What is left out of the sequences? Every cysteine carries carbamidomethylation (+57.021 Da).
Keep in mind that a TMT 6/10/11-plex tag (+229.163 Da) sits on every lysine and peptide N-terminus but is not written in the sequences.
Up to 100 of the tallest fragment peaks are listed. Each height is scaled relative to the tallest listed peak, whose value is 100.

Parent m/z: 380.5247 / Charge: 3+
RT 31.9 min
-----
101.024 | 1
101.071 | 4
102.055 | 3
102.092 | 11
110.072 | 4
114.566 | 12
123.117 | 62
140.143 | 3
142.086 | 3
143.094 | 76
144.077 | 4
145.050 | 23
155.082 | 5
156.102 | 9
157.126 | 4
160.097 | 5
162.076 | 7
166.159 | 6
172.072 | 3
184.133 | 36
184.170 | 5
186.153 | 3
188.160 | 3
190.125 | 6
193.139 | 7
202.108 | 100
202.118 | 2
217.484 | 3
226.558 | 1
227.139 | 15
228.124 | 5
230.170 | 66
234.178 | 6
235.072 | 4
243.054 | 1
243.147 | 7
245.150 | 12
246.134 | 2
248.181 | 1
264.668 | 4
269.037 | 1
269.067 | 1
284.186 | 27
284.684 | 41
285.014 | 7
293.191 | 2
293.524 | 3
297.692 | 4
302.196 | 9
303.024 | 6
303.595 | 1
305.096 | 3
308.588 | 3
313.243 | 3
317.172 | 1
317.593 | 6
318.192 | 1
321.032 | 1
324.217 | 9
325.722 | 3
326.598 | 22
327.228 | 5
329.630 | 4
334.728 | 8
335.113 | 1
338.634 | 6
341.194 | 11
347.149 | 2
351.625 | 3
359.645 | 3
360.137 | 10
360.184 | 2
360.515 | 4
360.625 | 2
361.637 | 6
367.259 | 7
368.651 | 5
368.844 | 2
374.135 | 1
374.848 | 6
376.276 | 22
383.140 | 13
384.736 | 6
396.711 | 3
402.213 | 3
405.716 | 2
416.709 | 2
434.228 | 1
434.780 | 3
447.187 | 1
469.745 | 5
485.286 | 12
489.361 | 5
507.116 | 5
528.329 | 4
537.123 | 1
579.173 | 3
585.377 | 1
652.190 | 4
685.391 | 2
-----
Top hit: none found
Neutral mass: 1138.552 Da

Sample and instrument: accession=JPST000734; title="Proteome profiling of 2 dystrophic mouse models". The sample was taken from Mus musculus. Sample conditions: strain: C57BL/6 background; material: tibialis anterior muscle; health: mixed: healthy and Duchenne muscular dystrophy models; multiplexed genotypes: wild type, mdx, mdx52 (3 mice each); fraction: IEF fraction 21. For digestion, trypsin was used. Mass spectrometer Q Exactive, fragmentation HCD.